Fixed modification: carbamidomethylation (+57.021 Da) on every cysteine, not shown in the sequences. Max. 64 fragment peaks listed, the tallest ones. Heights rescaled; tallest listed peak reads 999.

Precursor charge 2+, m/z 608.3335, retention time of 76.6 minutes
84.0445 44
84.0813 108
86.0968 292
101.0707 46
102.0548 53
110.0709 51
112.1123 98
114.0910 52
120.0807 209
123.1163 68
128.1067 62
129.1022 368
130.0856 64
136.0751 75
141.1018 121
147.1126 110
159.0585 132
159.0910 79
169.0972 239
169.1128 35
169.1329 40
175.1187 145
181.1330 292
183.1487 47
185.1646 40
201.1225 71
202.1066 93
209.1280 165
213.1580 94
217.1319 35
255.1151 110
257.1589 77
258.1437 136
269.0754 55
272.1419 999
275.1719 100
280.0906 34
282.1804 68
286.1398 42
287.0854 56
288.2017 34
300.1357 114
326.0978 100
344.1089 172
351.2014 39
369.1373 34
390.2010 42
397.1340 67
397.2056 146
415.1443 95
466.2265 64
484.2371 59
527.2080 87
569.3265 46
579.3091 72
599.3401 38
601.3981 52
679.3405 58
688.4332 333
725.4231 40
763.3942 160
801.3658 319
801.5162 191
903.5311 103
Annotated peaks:
84.0445 → immonium E-H2O
86.0968 → immonium L/I
102.0548 → immonium E
175.1187 → y1+
269.0754 → b2-H2O+
287.0854 → b2+
288.2017 → y2+
326.0978 → b3-H2O+
344.1089 → b3+
397.1340 → b4-H2O+
415.1443 → b4+
601.3981 → y5+
688.4332 → y6+
801.5162 → y7+
Proposed peptide: [+42.0106]-EDGAISTIVLR
Posterior probability: 70%

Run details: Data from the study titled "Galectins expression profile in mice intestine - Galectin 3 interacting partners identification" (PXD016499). The sample material stems from Mus musculus. The sample: strain: C57BL/6; material: jejunum enterocytes. The proteins were cleaved with trypsin. The peptide ions were fragmented by HCD.